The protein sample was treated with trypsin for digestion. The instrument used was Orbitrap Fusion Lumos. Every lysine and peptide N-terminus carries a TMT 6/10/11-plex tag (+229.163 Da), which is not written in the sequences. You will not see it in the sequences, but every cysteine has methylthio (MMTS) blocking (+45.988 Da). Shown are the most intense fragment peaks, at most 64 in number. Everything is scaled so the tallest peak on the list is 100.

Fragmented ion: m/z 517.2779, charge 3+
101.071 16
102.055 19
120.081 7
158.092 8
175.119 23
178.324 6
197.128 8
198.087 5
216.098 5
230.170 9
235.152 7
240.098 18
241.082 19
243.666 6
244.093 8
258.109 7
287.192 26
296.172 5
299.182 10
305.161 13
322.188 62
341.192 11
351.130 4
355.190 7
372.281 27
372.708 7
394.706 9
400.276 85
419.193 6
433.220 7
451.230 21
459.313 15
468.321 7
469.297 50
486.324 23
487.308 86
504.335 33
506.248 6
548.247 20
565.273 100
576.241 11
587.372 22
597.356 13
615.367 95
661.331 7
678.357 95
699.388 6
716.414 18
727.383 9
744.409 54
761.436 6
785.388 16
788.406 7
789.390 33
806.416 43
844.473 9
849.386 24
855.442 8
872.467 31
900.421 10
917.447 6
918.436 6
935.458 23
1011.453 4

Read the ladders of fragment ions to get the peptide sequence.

Neutral precursor mass: 1548.812 Da, from m/z 517.2779 at charge 3+.

y-ion series, C-terminus onward, starting at 19.018 (water plus a proton):
y1 175.119: +156.101 = R
y2 322.188: +147.069 = F
y3 451.230: +129.042 = E
y4 565.273: +114.043 = N
y5 678.357: +113.084 = L/I
y6 806.416: +128.059 = Q
y7 935.458: +129.042 = E
From the final y ion to the full peptide (MH+): 614.36 = a stretch of undetermined residues

Reading the b ions from the N-terminus, with a proton (1.007) as the start:
b1 287.192: +286.185 = G with the terminal +229.16
b2 400.276: +113.084 = L/I
b3 487.308: +87.032 = S
b4 615.367: +128.059 = Q
b5 744.409: +129.042 = E
b6 872.467: +128.058 = Q

Answer: the peptide is GLSQEQLNEFR, with calculated mass 1548.810 Da. Caveat: nothing in these steps tells L from I.

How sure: high, 99%
Assignments:
y1 175.119
y2 322.188
y3 451.230
y4 565.273
y5 678.357
y6 806.416
y7 935.458
b1 287.192
b2 400.276
b3 487.308
b4 615.367
b5 744.409
b6 872.467
y1-NH3 158.092
y2-NH3 305.161
y3-H2O 433.220
y4-NH3 548.247
y5-NH3 661.331
y6-H2O 788.406
y6-NH3 789.390
y6-H2O++ 394.706
y7-H2O 917.447
y7-NH3 918.436
b3-H2O 469.297
b4-H2O 597.356
b5-NH3 727.383
b6-NH3 855.442
a2 372.281
a3 459.313
a4 587.372
a5 716.414
a6 844.473
internal SQ-H2O 198.087
internal SQ 216.098
internal QE-H2O 240.098
internal NE 244.093
internal QE 258.109
Imm-Q 101.071
Imm-E 102.055
Imm-F 120.081
whole tag 230.170